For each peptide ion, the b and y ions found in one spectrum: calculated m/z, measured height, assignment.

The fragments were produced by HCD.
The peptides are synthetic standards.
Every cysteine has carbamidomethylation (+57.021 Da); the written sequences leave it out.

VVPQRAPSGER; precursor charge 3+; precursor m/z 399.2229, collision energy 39
[175.119] 72 y1
[181.095] 7 y3(2+)
[199.144] 14 b2
[273.138] 9 y5(2+)
[361.183] 9 y3
[386.707] 11 y7(2+)
[448.215] 10 y4
[450.736] 39 y8(2+)
[499.262] 100 y9(2+)
[545.268] 29 y5
[616.305] 33 y6

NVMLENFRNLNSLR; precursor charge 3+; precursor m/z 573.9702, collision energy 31
[175.119] 5 y1
[214.119] 13 b2
[288.203] 1 y2
[345.159] 3 b3
[375.235] 1 y3
[436.757] 1 y7(2+)
[489.278] 1 y4
[510.291] 1 y8(2+)
[567.312] 7 y9(2+)
[602.362] 1 y5
[631.834] 13 y10(2+)
[688.376] 32 y11(2+)
[716.405] 1 y6
[753.896] 100 y12(2+)
[803.430] 3 y13(2+)

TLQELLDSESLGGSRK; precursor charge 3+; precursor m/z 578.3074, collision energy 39
[147.113] 9 y1
[152.111] 1 y2(2+)
[215.139] 54 b2
[224.137] 1 y4(2+)
[252.648] 5 y5(2+)
[303.214] 3 y2
[309.190] 4 y6(2+)
[343.198] 8 b3
[352.706] 5 y7(2+)
[390.246] 4 y3
[417.227] 1 y8(2+)
[447.267] 17 y4
[460.743] 12 y9(2+)
[472.240] 7 b4
[504.289] 100 y5
[518.257] 18 y10(2+)
[574.799] 12 y11(2+)
[585.324] 4 b5
[617.373] 32 y6
[631.341] 5 y12(2+)
[695.862] 3 y13(2+)
[698.408] 1 b6
[704.405] 59 y7
[759.892] 1 y14(2+)
[813.435] 1 b7
[816.434] 2 y15(2+)
[833.448] 18 y8
[920.480] 47 y9
[1035.506] 53 y10
[1116.542] 1 b10
[1148.591] 24 y11
[1261.675] 12 y12
[1390.717] 2 y13

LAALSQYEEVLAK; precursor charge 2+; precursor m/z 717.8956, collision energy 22
[147.113] 6 y1
[185.128] 30 b2
[218.150] 13 y2
[256.166] 59 b3
[331.234] 15 y3
[369.250] 29 b4
[430.302] 5 y4
[456.282] 9 b5
[490.258] 2 y8(2+)
[533.774] 8 y9(2+)
[559.345] 5 y5
[584.340] 9 b6
[590.316] 10 y10(2+)
[625.835] 42 y11(2+)
[661.354] 10 y12(2+)
[688.388] 15 y6
[747.404] 5 b7
[851.451] 31 y7
[876.446] 2 b8
[979.509] 27 y8
[1005.489] 3 b9
[1066.542] 100 y9
[1104.557] 9 b10
[1179.626] 24 y10
[1217.641] 5 b11
[1250.663] 21 y11
[1288.678] 4 b12
[1321.700] 2 y12

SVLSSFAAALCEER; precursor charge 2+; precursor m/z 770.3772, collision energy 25
[175.119] 6 y1
[187.108] 48 b2
[300.192] 29 b3
[304.162] 7 y2
[387.224] 14 b4
[433.204] 10 y3
[474.256] 4 b5
[533.753] 2 y9(2+)
[593.235] 49 y4
[620.785] 3 y11(2+)
[621.324] 8 b6
[677.327] 28 y12(2+)
[692.361] 9 b7
[706.319] 51 y5
[763.398] 6 b8
[777.356] 75 y6
[834.436] 8 b9
[848.393] 94 y7
[919.430] 100 y8
[947.520] 5 b10
[1066.499] 61 y9
[1107.550] 1 b11
[1153.531] 48 y10
[1240.563] 70 y11
[1353.647] 22 y12

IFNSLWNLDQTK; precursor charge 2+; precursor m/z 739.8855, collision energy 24
[147.113] 5 y1
[248.160] 10 y2
[261.160] 34 b2
[375.203] 15 b3
[376.219] 8 y3
[452.730] 1 y7(2+)
[462.235] 16 b4
[491.246] 21 y4
[509.272] 1 y8(2+)
[552.788] 1 y9(2+)
[575.319] 15 b5
[604.330] 12 y5
[609.809] 10 y10(2+)
[683.344] 12 y11(2+)
[718.373] 42 y6
[761.398] 7 b6
[875.441] 3 b7
[904.452] 100 y7
[988.525] 5 b8
[1017.536] 21 y8
[1103.552] 2 b9
[1104.568] 25 y9
[1218.611] 49 y10
[1231.611] 2 b10
[1332.658] 1 b11
[1365.680] 6 y11

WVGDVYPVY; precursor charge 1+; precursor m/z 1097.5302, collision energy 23
[182.081] 1 y1
[281.150] 1 y2
[286.155] 3 b2
[378.202] 38 y3
[458.203] 12 b4
[541.266] 53 y4
[557.272] 15 b5
[640.334] 2 y5
[720.335] 100 b6
[755.361] 1 y6
[812.383] 5 y7
[817.388] 6 b7
[911.451] 1 y8
[916.456] 22 b8

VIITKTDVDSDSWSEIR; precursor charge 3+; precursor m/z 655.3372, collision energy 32
[175.119] 28 y1
[213.160] 100 b2
[288.203] 39 y2
[326.244] 11 b3
[417.246] 21 y3
[504.278] 99 y4
[690.357] 62 y5
[769.360] 45 y13(2+)
[777.389] 64 y6
[819.884] 39 y14(2+)
[876.426] 96 y15(2+)
[892.416] 33 y7
[932.968] 17 y16(2+)
[979.448] 38 y8
[985.556] 6 b9
[1094.475] 38 y9
[1193.543] 14 y10
[1308.570] 21 y11
[1409.618] 31 y12

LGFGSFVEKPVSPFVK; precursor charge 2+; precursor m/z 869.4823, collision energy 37
[147.113] 36 y1
[171.113] 13 b2
[246.181] 46 y2
[393.250] 16 y3
[490.302] 79 y4
[577.334] 35 y5
[581.319] 12 b11(2+)
[773.456] 100 y7
[901.551] 26 y8
[1030.593] 25 y9
[1129.662] 21 y10

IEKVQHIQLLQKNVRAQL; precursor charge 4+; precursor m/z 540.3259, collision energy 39
[132.102] 27 y1
[243.134] 36 b2
[260.160] 3 y2
[331.198] 2 y3
[357.221] 17 y9(3+)
[371.229] 4 b3
[414.756] 5 y7(2+)
[478.785] 3 y8(2+)
[487.299] 27 y4
[488.782] 22 b8(2+)
[520.983] 3 y13(3+)
[535.327] 5 y9(2+)
[545.324] 9 b9(2+)
[558.002] 4 b14(3+)
[586.367] 46 y5
[591.870] 3 y10(2+)
[598.356] 2 b5
[633.714] 4 b16(3+)
[655.899] 6 y11(2+)
[676.401] 3 b17(3+)
[700.410] 100 y6
[712.441] 6 y12(2+)
[735.415] 25 b6
[780.970] 14 y13(2+)
[828.505] 55 y7
[836.499] 11 b14(2+)
[848.499] 10 b7
[894.534] 4 y15(2+)
[956.564] 41 y8
[976.557] 7 b8
[1069.648] 20 y9
[1089.641] 7 b9
[1182.732] 11 y10
[1310.790] 17 y11
[1423.874] 3 y12

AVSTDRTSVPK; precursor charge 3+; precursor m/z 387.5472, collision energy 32
[147.113] 27 y1
[171.113] 20 b2
[244.166] 100 y2
[258.145] 1 b3
[343.234] 1 y3
[344.211] 3 y6(2+)
[401.725] 1 y7(2+)
[430.266] 1 y4
[452.248] 5 y8(2+)
[495.764] 29 y9(2+)
[545.299] 2 y10(2+)
[687.415] 1 y6
[731.368] 1 b7
[802.442] 2 y7
[903.489] 1 y8
[990.521] 1 y9

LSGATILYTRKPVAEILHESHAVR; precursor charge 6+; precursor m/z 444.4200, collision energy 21
[175.119] 6 y1
[201.123] 45 b2
[241.645] 5 y4(2+)
[274.187] 4 y2
[285.161] 18 y5(2+)
[329.182] 5 b4
[345.224] 13 y3
[349.683] 10 y6(2+)
[418.212] 40 y7(2+)
[421.226] 5 y11(3+)
[430.230] 35 b5
[474.754] 17 y8(2+)
[482.283] 13 y4
[486.600] 24 y13(3+)
[531.296] 100 y9(2+)
[543.314] 31 b6
[569.315] 15 y5
[595.817] 12 y10(2+)
[602.856] 19 b11(2+)
[615.015] 14 y16(3+)
[631.336] 25 y11(2+)
[669.369] 49 y17(3+)
[698.358] 11 y6
[707.064] 56 y18(3+)
[729.397] 9 y13(2+)
[744.759] 8 y19(3+)

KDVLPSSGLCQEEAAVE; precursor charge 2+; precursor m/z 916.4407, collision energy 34
[148.060] 27 y1
[244.129] 33 b2
[247.129] 40 y2
[318.166] 3 y3
[343.198] 19 b3
[389.203] 2 y4
[456.282] 100 b4
[529.271] 2 b10(2+)
[553.334] 4 b5
[593.300] 7 b11(2+)
[640.366] 4 b6
[657.822] 20 b12(2+)
[722.343] 12 b13(2+)
[727.398] 6 b7
[757.861] 7 b14(2+)
[784.420] 6 b8
[793.380] 4 b15(2+)
[897.504] 17 b9
[1057.535] 11 b10
[1185.593] 8 b11
[1314.636] 5 b12
[1376.600] 2 y13
[1443.678] 3 b13